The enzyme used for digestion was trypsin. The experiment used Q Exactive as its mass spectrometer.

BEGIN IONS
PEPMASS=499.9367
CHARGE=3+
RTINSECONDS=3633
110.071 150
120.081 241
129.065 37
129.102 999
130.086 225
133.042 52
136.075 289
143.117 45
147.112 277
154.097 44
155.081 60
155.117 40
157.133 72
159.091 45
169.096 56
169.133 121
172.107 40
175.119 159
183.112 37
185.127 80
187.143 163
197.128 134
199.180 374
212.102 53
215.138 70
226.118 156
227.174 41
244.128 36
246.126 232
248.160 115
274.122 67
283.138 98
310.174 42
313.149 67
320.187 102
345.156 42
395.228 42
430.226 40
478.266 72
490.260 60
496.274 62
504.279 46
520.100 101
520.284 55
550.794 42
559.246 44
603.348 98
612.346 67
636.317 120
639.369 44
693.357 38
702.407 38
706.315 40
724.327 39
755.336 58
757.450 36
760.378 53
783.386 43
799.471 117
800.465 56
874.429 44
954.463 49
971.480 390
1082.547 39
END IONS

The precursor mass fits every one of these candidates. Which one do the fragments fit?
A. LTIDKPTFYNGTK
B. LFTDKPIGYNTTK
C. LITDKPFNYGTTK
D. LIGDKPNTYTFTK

Option D. Looking at matched b and y ions, we get 3 for A, 2 for B, 4 for C and 9 for D.

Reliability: very high
Peak annotations:
mz,ion
129.10,y(1)-H2O
971.48,y(8)
199.18,a(2)
136.08,Y immonium
147.11,y(1)
120.08,F immonium
130.09,y(1)-NH3
636.32,y(11)++
248.16,y(2)
478.27,y(4)-H2O
313.15,int PNT
496.27,y(4)
760.38,y(6)
954.46,y(8)-NH3
874.43,y(7)
395.23,y(3)
227.17,b(2)
1082.55,y(9)-NH3
724.33,int PNTYTF